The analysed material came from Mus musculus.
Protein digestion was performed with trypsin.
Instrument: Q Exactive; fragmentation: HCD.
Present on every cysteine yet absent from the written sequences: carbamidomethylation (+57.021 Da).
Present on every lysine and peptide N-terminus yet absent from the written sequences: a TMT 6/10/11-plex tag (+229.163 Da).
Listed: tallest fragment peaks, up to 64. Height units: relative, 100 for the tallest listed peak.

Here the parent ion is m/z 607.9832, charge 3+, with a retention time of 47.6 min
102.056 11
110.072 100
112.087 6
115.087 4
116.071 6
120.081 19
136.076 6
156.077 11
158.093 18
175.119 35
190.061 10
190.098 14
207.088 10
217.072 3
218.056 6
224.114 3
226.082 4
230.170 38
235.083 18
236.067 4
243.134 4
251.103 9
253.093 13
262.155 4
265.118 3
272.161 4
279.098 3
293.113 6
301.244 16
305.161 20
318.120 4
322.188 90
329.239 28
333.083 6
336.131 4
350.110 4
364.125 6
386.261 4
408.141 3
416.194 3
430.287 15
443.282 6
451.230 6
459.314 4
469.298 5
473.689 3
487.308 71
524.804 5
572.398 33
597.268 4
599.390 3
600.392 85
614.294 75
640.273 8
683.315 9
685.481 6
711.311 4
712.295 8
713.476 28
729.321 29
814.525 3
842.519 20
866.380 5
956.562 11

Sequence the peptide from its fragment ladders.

Charge 3+ and m/z 607.9832 put the neutral mass of the precursor at 1820.928 Da.

The y ladder begins at 19.018 (water plus a proton) and is read from the C-terminus:
y1 175.119: +156.101 = R
y2 322.188: +147.069 = F
y3 451.230: +129.042 = E
y4 614.294: +163.064 = Y
y5 729.321: +115.027 = tentatively D
y6 866.380: +137.059 = H
Taking the last y ion from MH+ leaves 955.56 = a gap, left open

b ladder from the N-terminus, baseline proton = 1.007:
b1 329.239: +328.232 = V with the terminal +229.16
b2 430.287: +101.048 = T
b3 487.308: +57.021 = G
b4 600.392: +113.084 = L/I
b5 713.476: +113.084 = L/I
b6 842.519: +129.043 = E
b7 956.562: +114.043 = N

The steps fix VTGLLENH<115.027>YEFR, where a mass stands for residues that they leave open. I and L are not distinguished.

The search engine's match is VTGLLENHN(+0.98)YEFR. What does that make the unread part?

The gap of 115.027 is N(+0.98), calculated 115.027.
Total: 1820.926 Da calculated, 1820.928 Da from the precursor.

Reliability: 0.99
Marked peaks:
102.056  immonium E
110.072  immonium H
112.087  immonium R-NH3
120.081  immonium F
136.076  immonium Y
158.093  y1-NH3
175.119  y1
230.170  tag ion
243.134  internal LE
251.103  internal N(+0.98)Y-CO
253.093  internal HN(+0.98)
265.118  internal YE-CO
272.161  internal TGL
279.098  internal N(+0.98)Y
293.113  internal YE
301.244  a1
305.161  y2-NH3
322.188  y2
329.239  b1
408.141  internal N(+0.98)YE
430.287  b2
451.230  y3
459.314  a3
469.298  b3-H2O
487.308  b3
572.398  a4
597.268  y4-NH3
600.392  b4
614.294  y4
685.481  a5
711.311  y5-H2O
712.295  y5-NH3
713.476  b5
729.321  y5
814.525  a6
842.519  b6
866.380  y6
956.562  b7